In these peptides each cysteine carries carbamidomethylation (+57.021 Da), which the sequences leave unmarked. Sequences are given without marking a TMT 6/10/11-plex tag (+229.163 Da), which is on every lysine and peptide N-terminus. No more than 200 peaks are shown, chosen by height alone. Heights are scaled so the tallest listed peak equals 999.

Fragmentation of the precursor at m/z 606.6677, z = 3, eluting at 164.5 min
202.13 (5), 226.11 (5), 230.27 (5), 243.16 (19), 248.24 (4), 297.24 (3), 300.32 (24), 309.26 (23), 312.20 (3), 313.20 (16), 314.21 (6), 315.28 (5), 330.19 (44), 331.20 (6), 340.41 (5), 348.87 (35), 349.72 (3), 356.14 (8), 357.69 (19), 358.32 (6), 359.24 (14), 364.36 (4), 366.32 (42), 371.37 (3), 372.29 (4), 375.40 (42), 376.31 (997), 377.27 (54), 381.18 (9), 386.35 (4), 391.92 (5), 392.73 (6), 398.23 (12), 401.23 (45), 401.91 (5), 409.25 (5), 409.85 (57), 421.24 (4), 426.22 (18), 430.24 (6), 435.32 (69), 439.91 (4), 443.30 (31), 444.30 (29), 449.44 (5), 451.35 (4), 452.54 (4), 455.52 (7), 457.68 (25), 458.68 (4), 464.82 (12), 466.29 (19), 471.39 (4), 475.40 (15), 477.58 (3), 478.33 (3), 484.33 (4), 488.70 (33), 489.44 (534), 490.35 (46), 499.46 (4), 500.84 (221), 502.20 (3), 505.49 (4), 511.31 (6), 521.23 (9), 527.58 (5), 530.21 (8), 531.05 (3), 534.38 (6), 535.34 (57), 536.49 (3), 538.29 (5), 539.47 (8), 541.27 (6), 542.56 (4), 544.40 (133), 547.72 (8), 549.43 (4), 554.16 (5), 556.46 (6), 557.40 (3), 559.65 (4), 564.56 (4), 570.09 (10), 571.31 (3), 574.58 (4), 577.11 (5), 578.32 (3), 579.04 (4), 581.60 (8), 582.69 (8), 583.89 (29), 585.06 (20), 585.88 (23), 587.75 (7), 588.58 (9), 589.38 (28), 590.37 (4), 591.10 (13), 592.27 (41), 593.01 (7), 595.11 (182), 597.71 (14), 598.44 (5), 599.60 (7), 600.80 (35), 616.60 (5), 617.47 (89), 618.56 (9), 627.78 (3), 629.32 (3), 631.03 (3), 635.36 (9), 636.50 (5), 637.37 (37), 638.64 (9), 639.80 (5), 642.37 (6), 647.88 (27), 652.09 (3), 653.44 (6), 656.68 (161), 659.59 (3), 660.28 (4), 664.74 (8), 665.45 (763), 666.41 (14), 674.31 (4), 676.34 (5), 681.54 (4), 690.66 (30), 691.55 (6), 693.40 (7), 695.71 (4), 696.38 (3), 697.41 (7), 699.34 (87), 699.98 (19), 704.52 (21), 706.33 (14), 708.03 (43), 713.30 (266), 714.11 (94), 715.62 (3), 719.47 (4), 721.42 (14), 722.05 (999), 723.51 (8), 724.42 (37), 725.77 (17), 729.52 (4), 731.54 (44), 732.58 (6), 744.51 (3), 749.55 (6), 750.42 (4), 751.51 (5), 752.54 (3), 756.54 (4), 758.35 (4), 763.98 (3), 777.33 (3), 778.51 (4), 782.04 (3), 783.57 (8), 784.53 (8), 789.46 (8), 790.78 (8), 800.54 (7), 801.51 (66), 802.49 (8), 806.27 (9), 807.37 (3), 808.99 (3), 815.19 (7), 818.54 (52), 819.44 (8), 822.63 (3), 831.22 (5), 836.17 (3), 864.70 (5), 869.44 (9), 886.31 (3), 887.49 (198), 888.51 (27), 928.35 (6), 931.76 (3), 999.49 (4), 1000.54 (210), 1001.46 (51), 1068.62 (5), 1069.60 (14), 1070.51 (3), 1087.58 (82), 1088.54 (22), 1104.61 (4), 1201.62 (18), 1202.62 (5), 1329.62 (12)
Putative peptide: EMFSYLSNQIK
Assignment confidence: 99%
Alternative assignments: none found
Calculated mass: 1816.9799 Da
Precursor error: +0.8 ppm
Share of listed intensity explained: 63%
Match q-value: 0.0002
Source protein: O-phosphoseryl-tRNA(Sec) selenium transferase (SEPSECS, Q9HD40)
Location: 343-353
Residues the ladder does not order: E1-M2
Explained peaks: 309.26 (y3 2+), 366.32 (y4 2+), 376.31 (y1), 377.27 (y1 M+1), 409.85 (y5 2+), 435.32 (b5-H2O 2+), 489.44 (y2), 490.35 (b2), 500.84 (b6 2+), 535.34 (b7-H2O 2+), 544.40 (b7 2+), 617.47 (y3), 618.56 (y3 M+1), 637.37 (b3), 656.68 (b9-H2O 2+ or y9-NH3 2+), 713.30 (b10-H2O 2+ or b10-NH3 2+), 722.05 (b10 2+), 724.42 (b4), 731.54 (y4), 732.58 (y4 M+1), 801.51 (y5-NH3), 802.49 (y5-NH3 M+1), 818.54 (y5), 819.44 (y5 M+1), 887.49 (b5), 888.51 (b5 M+1), 1000.54 (b6), 1001.46 (b6 M+1), 1087.58 (b7), 1088.54 (b7 M+1)

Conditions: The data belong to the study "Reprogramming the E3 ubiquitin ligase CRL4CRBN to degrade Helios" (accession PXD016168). Source species: Homo sapiens. Recorded for this sample: run type: fraction series; strain: Jurkat; material: cells; health: T-cell acute lymphoblastic leukemia cell line; time: 4 hours; tmt channels: vehicle (DMSO) x3, ALV1 1 µM, ALV2 1 µM; fraction: 24. Digestion: trypsin. Instrument: Orbitrap Fusion Lumos, CID. Low-resolution MS/MS; allow 0.5 m/z on fragment masses.